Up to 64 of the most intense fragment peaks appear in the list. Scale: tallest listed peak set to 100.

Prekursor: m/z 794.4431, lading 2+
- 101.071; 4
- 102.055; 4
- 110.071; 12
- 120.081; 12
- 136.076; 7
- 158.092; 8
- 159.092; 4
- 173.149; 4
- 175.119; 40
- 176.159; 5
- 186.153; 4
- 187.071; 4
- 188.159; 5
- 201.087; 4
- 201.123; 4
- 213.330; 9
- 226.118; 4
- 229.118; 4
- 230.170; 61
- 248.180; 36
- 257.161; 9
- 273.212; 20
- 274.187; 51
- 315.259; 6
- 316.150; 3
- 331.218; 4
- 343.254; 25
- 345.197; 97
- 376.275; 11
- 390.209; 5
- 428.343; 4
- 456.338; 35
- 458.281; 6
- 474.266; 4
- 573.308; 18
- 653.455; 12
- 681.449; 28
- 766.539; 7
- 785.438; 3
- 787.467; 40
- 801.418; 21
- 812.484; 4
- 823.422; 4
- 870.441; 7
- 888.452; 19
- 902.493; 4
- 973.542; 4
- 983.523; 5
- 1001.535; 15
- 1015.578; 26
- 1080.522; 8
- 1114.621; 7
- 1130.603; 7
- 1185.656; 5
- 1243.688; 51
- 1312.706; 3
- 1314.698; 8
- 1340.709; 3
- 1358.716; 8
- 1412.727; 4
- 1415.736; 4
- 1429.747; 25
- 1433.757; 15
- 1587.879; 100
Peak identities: 102.06 [immonium E]; 158.09 [y1-NH3]; 175.12 [y1]; 201.09 [int AE]; 201.12 [int SI]; 229.12 [int LD]; 230.17 [cleaved tag]; 257.16 [y2-NH3]; 274.19 [y2]; 316.15 [int LDS]; 345.20 [b1]; 458.28 [b2]; 474.27 [y4]; 573.31 [b3]; 785.44 [p-H2O^2]; 787.47 [y7]; 801.42 [b5]; 870.44 [b6-H2O]; 888.45 [b6]; 902.49 [y8]; 973.54 [a7]; 983.52 [b7-H2O]; 1001.54 [b7]; 1015.58 [y9]; 1114.62 [b8]; 1130.60 [y10]; 1185.66 [b9]; 1243.69 [y11]; 1314.70 [b10]; 1587.88 [p]
Match: [TMT6plex]-DLDLDSIIAEVR
Estimated probability: 0.99
Elemental formula: C66[13C]4H119N16[15N]O24; Theoretical neutral mass: 1586.8718 Da; Share of listed intensity explained: 65%; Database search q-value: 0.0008; Precursor neutral mass: 1586.872 Da

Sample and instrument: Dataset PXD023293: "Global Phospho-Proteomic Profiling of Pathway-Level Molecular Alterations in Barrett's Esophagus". The origin of the sample is Homo sapiens. The sample: material: esophageal biopsy; multiplexed: Barrett's esophagus, paired adjacent normal and non-Barrett's control biopsies. The protease here was trypsin. The measurements were made on Q Exactive HF-X. Fragment peaks have been charge-reduced to 1+ wherever their charge could be determined.